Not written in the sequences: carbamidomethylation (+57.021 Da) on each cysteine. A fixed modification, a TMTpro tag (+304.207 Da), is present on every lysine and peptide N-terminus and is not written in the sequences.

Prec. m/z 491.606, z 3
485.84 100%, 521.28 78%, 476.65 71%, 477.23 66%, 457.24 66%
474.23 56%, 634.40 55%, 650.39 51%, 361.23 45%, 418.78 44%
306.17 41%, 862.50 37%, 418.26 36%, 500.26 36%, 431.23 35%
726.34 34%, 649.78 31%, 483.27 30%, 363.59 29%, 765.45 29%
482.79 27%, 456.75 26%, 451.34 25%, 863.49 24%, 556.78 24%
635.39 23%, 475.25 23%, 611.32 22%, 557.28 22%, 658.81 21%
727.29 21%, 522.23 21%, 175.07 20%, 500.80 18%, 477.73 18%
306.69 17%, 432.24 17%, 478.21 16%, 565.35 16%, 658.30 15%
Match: TDIIDHIADR
Certainty: almost certain, 99%
Chemical formula: C57[13C]7H106N16[15N]2O21
Monoisotopic mass: 1471.7955 Da
Explained intensity: 57%
Backbone bonds with an ion: 7 of 9
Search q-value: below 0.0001
Species: Streptomyces formicae
Peaks accounted for:
175.07	y1 +R
361.23	y3 +AD
474.23	y4 +I
611.32	y5 +H
306.17	y5++
726.34	y6 +D
363.59	y6++
476.65	y8++ +II
521.28	b2 +TD
634.40	b3 +I
862.50	b5 +ID
500.26	b6++ +H
556.78	b7++ +I
649.78	b9++ +AD
485.84	parent-H2O+++
475.25	y4 13C
522.23	b2 13C
635.39	b3 13C
727.29	y6 13C
863.49	b5 13C

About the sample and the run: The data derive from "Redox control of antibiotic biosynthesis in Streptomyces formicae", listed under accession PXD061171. The sample under study is from Streptomyces formicae. Sample conditions: material: whole-cell biomass; medium: SFM agar; time: 5 days growth. enzyme=trypsin. Instrument: Orbitrap Eclipse; fragmentation: CID. Expect fragment mass errors of up to 0.5 m/z.